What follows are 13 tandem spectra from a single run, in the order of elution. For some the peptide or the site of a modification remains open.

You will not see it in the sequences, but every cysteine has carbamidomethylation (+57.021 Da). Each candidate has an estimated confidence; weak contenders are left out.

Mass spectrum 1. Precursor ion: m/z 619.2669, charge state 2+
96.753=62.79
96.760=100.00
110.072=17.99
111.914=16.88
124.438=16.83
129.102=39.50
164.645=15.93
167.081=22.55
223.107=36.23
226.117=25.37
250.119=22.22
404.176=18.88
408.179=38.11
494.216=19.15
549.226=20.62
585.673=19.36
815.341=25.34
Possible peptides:
1. SYTAHEDCVR | 60%
Peak assignments: y6 = 815.341; y6++ = 408.179; y8++ = 494.216; a2 = 223.107; immonium H = 110.072

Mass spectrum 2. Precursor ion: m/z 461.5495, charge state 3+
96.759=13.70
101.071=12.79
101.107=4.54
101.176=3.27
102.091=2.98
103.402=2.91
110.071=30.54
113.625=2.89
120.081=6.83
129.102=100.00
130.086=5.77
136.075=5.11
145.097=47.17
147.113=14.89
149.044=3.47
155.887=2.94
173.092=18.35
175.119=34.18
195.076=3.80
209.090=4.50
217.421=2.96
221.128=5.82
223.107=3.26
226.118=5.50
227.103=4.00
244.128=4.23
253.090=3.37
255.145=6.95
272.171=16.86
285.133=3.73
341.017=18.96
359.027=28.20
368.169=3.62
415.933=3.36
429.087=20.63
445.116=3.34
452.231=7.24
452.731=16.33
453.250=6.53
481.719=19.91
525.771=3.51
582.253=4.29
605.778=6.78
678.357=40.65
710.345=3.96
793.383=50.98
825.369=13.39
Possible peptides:
1. TATFHDKEYDR | 99%
Peak assignments: y1 = 175.119; y4 = 582.253; y5 = 710.345; y6 = 825.369; y7++ = 481.719; y9++ = 605.778; b2 = 173.092; a2 = 145.097; immonium K = 101.107; immonium H = 110.071; immonium F = 120.081; immonium Y = 136.075

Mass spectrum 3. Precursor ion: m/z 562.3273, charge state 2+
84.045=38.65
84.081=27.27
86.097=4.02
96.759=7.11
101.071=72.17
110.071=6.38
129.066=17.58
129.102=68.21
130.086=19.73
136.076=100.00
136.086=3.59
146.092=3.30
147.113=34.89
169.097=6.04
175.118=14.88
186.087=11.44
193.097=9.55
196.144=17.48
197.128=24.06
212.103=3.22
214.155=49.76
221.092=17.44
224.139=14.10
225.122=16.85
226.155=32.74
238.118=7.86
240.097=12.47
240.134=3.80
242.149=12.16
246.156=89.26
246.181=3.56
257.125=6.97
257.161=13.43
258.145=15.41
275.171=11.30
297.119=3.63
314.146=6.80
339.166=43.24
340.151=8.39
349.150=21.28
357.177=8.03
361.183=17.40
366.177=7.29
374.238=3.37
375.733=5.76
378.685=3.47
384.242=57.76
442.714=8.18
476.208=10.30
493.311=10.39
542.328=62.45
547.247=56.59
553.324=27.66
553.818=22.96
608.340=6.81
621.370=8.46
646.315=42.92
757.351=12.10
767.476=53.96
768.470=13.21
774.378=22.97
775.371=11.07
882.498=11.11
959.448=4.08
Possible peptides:
1. QIDPKPAVQK | 99%
Peak assignments: y1 = 147.113; y2 = 275.171; y3 = 374.238; y5 = 542.328; y7 = 767.476; y7++ = 384.242; y8 = 882.498; b2 = 242.149; b3 = 357.177; y1-H2O = 129.102; y1-NH3 = 130.086; y2-H2O = 257.161; y2-NH3 = 258.145; y7-NH3++ = 375.733; b2-H2O = 224.139; b2-NH3 = 225.122; b3-H2O = 339.166; b3-NH3 = 340.151; a1 = 101.071; a2 = 214.155; p-H2O++ = 553.324; p-NH3++ = 553.818; internal PA = 169.097; internal PK = 226.155; internal PKPAV = 493.311; internal PKPAVQ = 621.370; immonium Q-NH3 = 84.045; immonium K-NH3 = 84.081; immonium L/I = 86.097
Probable second peptide in the scan: YGQQVADDAR/2 at m/z 561.76, with y1 = 175.118; b2 = 221.092; y2 = 246.156; b3 = 349.150; y3 = 361.183; y4 = 476.208; y5 = 547.247; y6 = 646.315; y7 = 774.378; y9 = 959.448

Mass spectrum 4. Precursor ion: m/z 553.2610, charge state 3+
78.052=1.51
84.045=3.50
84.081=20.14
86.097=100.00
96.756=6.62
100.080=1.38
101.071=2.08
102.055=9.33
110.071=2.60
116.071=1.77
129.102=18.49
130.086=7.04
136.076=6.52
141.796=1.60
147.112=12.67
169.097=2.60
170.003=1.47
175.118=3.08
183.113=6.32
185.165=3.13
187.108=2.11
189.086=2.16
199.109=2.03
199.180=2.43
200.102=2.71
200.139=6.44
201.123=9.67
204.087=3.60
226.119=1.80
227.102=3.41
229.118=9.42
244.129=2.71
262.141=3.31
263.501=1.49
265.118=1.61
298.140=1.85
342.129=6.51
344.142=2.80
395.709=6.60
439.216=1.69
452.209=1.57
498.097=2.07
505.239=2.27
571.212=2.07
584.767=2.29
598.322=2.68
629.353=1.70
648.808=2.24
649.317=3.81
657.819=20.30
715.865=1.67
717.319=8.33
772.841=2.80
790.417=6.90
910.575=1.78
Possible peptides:
1. IDDPEDKKPDGWDK | 99%
Peak assignments: y1 = 147.112; y2 = 262.141; y4 = 505.239; y6 = 717.319; y11++ = 657.819; y13++ = 772.841; b2 = 229.118; b3 = 344.142; y1-H2O = 129.102; y1-NH3 = 130.086; y2-H2O = 244.129; y11-H2O++ = 648.808; a2 = 201.123; internal PE-CO = 199.109; internal PE = 227.102; internal DPE = 342.129; internal PDGWD = 571.212; internal PEDKK = 598.322; immonium E-H2O = 84.045; immonium K-NH3 = 84.081; immonium L/I = 86.097; immonium E = 102.055

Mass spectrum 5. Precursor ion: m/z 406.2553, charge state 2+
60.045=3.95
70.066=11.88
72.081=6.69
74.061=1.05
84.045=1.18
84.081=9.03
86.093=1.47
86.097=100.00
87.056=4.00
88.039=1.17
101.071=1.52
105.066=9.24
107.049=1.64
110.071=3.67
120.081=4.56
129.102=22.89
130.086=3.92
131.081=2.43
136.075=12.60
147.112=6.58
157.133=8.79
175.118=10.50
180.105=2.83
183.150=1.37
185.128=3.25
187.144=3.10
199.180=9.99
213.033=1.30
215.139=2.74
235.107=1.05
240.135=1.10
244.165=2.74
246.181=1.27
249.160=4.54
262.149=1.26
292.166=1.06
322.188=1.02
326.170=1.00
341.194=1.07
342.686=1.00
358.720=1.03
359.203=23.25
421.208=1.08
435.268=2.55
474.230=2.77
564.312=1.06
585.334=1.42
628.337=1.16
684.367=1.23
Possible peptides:
1. LLQVNPK | 80%
Peak assignments: y1 = 147.112; y2 = 244.165; y5 = 585.334; y1-H2O = 129.102; y1-NH3 = 130.086; y6-NH3++ = 341.194; a2 = 199.180; immonium P = 70.066; immonium V = 72.081; immonium Q-NH3 = 84.045; immonium K-NH3 = 84.081; immonium L/I = 86.097; immonium N = 87.056; immonium Q = 101.071

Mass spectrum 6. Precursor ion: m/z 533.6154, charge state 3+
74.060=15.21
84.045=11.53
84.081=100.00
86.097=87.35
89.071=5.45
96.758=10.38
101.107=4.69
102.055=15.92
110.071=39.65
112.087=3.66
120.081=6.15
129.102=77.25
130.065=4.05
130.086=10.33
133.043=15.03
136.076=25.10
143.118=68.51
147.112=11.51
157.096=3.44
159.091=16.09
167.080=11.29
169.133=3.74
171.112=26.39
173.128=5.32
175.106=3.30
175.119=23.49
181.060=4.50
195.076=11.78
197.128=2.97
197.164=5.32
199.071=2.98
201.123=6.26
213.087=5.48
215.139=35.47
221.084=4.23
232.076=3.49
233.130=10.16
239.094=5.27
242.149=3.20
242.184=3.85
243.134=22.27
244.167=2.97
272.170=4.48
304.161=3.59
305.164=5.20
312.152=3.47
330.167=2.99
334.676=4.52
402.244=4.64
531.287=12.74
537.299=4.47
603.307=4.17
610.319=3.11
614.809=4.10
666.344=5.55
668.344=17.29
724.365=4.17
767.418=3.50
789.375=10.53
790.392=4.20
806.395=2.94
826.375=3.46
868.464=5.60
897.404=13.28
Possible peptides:
1. KLESICTVHENIR | 99%
Peak assignments: y1 = 175.119; y3 = 402.244; y4 = 531.287; y5 = 668.344; y5++ = 334.676; y6 = 767.418; y7 = 868.464; y10++ = 614.809; b2 = 242.184; a1 = 101.107; internal LES-H2O = 312.152; internal LES = 330.167; immonium T = 74.060; immonium E-H2O = 84.045; immonium K-NH3 = 84.081; immonium L/I = 86.097; immonium E = 102.055; immonium H = 110.071; immonium R-NH3 = 112.087; immonium C(cam) = 133.043

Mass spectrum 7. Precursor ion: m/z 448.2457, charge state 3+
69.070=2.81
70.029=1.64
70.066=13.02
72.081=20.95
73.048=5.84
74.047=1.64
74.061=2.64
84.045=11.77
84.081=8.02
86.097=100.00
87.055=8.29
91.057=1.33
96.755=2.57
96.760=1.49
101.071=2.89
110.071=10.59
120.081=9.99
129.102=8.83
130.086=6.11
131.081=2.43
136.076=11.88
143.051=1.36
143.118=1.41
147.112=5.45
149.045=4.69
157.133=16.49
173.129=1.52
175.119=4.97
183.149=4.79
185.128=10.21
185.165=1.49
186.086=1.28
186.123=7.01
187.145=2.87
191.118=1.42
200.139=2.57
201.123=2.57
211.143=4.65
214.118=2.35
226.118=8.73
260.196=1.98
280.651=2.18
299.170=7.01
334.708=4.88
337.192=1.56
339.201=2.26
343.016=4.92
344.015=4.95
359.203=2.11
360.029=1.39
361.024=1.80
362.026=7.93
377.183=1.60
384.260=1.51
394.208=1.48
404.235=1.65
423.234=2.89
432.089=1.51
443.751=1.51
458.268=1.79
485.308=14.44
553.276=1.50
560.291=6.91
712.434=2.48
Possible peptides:
1. QNTINVIHTFR | 90%
Peak assignments: y1 = 175.119; y3 = 423.234; y4 = 560.291; y4++ = 280.651; y5++ = 337.192; y7++ = 443.751; b5-H2O = 553.276; a1 = 101.071; internal NV-CO = 186.123; internal NV = 214.118; immonium V = 72.081; immonium T = 74.061; immonium Q-NH3 = 84.045; immonium L/I = 86.097; immonium N = 87.055; immonium H = 110.071; immonium F = 120.081

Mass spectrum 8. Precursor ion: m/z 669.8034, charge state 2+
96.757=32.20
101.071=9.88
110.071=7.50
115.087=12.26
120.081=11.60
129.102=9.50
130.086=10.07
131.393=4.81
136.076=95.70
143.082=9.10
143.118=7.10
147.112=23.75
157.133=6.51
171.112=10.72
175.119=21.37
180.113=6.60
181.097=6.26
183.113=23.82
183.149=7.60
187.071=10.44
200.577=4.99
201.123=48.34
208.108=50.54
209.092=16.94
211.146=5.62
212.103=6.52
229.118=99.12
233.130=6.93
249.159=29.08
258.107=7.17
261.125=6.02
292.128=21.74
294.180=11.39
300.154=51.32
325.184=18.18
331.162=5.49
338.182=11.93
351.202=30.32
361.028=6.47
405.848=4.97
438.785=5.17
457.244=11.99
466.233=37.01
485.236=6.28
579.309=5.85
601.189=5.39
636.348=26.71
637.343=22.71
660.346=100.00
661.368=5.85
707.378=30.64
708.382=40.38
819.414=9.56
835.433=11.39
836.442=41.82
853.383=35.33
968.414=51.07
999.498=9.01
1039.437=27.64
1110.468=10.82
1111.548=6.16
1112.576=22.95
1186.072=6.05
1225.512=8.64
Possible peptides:
1. LDAADCNIDGFK | 99%
Peak assignments: y1 = 147.112; y2 = 294.180; y3 = 351.202; y4 = 466.233; y5 = 579.309; y7 = 853.383; y8 = 968.414; y9 = 1039.437; y10 = 1110.468; y11 = 1225.512; b2 = 229.118; b3 = 300.154; y1-H2O = 129.102; y1-NH3 = 130.086; y6-H2O++ = 338.182; a2 = 201.123; internal DAA = 258.107; immonium F = 120.081

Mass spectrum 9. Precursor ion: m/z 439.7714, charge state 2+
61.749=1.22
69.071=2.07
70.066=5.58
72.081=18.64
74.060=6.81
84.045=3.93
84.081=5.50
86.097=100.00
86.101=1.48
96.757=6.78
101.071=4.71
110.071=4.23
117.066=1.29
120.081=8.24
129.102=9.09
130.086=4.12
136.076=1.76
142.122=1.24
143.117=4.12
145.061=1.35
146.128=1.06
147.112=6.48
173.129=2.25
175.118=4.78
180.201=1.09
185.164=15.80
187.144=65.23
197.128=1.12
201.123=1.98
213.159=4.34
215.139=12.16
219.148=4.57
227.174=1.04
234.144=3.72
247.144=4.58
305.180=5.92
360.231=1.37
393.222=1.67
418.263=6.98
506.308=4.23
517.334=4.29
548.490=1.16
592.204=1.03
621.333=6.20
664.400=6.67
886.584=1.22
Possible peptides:
1. TLFVIASK | 99%
Peak assignments: y1 = 147.112; y2 = 234.144; y3 = 305.180; y4 = 418.263; y5 = 517.334; y6 = 664.400; b2 = 215.139; y1-H2O = 129.102; y1-NH3 = 130.086; y4-NH3++ = 201.123; b2-H2O = 197.128; a1 = 74.060; a2 = 187.144; internal VI-CO = 185.164; internal VI = 213.159; internal FV-CO = 219.148; internal FV = 247.144; immonium V = 72.081; immonium K-NH3 = 84.081; immonium L/I = 86.097; immonium F = 120.081

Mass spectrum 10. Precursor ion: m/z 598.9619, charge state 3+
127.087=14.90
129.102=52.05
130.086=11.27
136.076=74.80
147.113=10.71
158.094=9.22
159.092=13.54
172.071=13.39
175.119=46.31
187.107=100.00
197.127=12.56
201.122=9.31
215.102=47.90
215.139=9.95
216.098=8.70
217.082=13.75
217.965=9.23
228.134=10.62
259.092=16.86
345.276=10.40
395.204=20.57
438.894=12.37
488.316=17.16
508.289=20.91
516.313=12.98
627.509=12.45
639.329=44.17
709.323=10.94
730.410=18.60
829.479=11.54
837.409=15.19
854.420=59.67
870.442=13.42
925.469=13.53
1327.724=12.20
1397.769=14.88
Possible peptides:
1. DVEEIGNLASQMLGYR | 90%
Peak assignments: y1 = 175.119; y3 = 395.204; y4 = 508.289; y5 = 639.329; y7 = 854.420; b2 = 215.102; y1-NH3 = 158.094; a2 = 187.107; internal GN = 172.071; internal SQ = 216.098; internal NL = 228.134; internal EE = 259.092; immonium Y = 136.076

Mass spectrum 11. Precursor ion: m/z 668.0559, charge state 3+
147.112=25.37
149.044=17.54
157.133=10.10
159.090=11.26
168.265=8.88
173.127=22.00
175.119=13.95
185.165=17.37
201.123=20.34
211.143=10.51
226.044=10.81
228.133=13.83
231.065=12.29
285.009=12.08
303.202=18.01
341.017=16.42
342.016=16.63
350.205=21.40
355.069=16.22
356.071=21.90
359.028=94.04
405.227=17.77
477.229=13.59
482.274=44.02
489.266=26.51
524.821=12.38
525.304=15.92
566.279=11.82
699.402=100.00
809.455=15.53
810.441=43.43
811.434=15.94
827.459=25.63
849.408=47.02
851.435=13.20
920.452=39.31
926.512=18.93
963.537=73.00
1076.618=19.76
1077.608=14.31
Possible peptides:
1. KGPAIVGPWGLVQPIADGVK | 90%
Peak assignments: y1 = 147.112; y3 = 303.202; y5 = 489.266; y7 = 699.402; y7++ = 350.205; y8 = 827.459; b10 = 963.537; b10++ = 482.274; b11 = 1076.618; y8-H2O = 809.455; y8-NH3 = 810.441; y8-H2O++ = 405.227; internal PI = 211.143; internal VQ = 228.133; immonium W = 159.090

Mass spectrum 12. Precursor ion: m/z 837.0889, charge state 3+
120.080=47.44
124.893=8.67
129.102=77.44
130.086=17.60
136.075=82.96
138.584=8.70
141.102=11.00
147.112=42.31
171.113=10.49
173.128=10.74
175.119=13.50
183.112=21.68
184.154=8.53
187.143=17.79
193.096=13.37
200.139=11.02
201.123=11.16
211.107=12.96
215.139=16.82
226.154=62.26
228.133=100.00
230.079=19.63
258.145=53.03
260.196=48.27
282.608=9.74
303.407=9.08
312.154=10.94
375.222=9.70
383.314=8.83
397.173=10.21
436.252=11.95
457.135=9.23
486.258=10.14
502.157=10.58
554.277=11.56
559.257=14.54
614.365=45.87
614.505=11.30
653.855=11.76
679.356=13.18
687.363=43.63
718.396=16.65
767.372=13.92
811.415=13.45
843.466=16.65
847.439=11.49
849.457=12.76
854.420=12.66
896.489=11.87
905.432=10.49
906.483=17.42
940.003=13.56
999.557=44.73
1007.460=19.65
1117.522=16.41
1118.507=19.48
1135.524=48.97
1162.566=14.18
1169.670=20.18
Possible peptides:
1. SGILTQGDYLNLVQCETLEDLK | 90%
Peak assignments: y1 = 147.112; y2 = 260.196; y3 = 375.222; y6 = 718.396; y7 = 847.439; y8 = 1007.460; y9 = 1135.524; b3 = 258.145; b11 = 1162.566; y1-H2O = 129.102; y1-NH3 = 130.086; y4-H2O = 486.258; y9-H2O = 1117.522; y9-NH3 = 1118.507; y9-H2O++ = 559.257; immonium Y = 136.075

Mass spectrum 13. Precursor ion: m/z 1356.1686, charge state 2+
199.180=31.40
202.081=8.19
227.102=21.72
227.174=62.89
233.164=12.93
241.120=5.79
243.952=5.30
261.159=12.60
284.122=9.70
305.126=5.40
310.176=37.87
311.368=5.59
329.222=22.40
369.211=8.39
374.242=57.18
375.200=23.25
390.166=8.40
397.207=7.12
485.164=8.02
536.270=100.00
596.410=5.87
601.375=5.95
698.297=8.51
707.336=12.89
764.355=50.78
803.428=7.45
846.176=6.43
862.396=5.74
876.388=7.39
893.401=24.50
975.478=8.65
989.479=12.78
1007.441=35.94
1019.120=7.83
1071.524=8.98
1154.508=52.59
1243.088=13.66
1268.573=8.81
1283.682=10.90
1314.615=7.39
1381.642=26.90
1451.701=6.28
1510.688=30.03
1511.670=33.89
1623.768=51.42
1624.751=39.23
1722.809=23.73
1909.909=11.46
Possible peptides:
1. ILFLNSDGEVLENIFNEGGNPEYK | 99%
Peak assignments: y2 = 310.176; y4 = 536.270; y6 = 707.336; y7 = 764.355; y8 = 893.401; y9 = 1007.441; y10 = 1154.508; y12 = 1381.642; y13 = 1510.688; y14 = 1623.768; y15 = 1722.809; y22++ = 1243.088; b2 = 227.174; b3 = 374.242; b5 = 601.375; b7 = 803.428; b9 = 989.479; b10-NH3 = 1071.524; a2 = 199.180; internal NS = 202.081; internal PE = 227.102; internal LF-CO = 233.164; internal LF = 261.159; internal FLN = 375.200; internal PEY = 390.166

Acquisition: The sample was sourced from Trichoplax sp. H2. Recorded for this sample: material: whole animals. The proteins underwent trypsin digestion. Note that the data were acquired on Q Exactive with HCD fragmentation.